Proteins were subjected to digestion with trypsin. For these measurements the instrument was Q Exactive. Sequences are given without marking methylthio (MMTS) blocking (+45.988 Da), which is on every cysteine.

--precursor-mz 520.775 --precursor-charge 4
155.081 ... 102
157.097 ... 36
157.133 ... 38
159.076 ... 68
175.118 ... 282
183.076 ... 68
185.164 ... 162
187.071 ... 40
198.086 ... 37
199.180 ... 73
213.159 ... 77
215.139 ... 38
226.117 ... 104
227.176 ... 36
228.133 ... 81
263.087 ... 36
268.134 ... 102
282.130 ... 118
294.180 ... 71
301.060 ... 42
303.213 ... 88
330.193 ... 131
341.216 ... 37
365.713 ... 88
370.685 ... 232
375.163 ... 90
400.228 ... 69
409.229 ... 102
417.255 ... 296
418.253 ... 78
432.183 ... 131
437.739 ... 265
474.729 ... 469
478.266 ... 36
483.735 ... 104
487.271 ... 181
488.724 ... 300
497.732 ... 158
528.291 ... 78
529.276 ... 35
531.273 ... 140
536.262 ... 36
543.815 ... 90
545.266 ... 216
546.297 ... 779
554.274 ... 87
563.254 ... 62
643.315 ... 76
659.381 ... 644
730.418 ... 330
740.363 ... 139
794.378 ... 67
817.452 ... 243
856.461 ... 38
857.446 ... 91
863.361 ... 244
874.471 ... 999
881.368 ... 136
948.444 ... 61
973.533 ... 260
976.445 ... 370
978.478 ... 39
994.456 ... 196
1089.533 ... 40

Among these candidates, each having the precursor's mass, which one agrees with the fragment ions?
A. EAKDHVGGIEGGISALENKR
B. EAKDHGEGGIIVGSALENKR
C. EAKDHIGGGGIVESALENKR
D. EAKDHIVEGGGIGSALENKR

It's B: EAKDHGEGGIIVGSALENKR.

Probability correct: 99%
Peak annotations: 157.10 internal VG | 159.08 internal SA | 175.12 y1 | 183.08 b2-H2O | 185.16 internal IV-CO | 187.07 internal GE | 199.18 internal II-CO | 213.16 internal IV | 227.18 internal II | 228.13 internal GGI | 282.13 b5-H2O^2 | 303.21 y2 | 330.19 y5^2 | 341.22 internal GGII | 365.71 y6^2 | 375.16 b7-H2O^2 | 400.23 y3-NH3 | 409.23 y7^2 | 417.26 y3 | 432.18 b9-H2O^2 | 437.74 y8^2 | 478.27 y9-H2O^2 | 487.27 y9^2 | 488.72 b10-H2O^2 | 497.73 b10^2 | 528.29 y4-H2O | 529.28 y4-NH3 | 543.82 y10^2 | 545.27 b11-H2O^2 | 546.30 y4 | 554.27 b11^2 | 563.25 b5-H2O | 659.38 y5 | 730.42 y6 | 817.45 y7 | 856.46 y8-H2O | 857.45 y8-NH3 | 863.36 b9-H2O | 874.47 y8 | 881.37 b9 | 973.53 y9 | 976.45 b10-H2O | 994.46 b10 | 1089.53 b11-H2O